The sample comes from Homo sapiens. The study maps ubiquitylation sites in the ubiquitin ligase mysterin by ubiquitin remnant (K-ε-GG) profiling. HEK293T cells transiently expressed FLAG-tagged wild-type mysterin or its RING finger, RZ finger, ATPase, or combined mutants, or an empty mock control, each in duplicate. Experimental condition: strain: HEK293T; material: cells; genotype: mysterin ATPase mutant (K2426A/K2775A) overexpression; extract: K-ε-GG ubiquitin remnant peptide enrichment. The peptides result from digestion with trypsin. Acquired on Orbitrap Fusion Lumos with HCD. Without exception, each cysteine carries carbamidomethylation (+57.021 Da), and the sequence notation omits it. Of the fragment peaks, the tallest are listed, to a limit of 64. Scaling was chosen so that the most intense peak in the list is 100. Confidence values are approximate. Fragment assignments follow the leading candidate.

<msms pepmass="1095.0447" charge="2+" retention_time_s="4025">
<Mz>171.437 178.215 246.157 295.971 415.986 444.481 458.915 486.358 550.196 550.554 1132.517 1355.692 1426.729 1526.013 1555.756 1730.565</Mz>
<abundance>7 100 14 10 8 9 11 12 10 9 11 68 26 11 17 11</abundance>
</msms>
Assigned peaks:
y2	246.16
y14	1355.69
y15	1426.73
y16	1555.76
Plausible peptides:
#1 EVK(+114.04)YEAPQATDGLAGALDAR | 60%
Precursor neutral mass: 2188.075 Da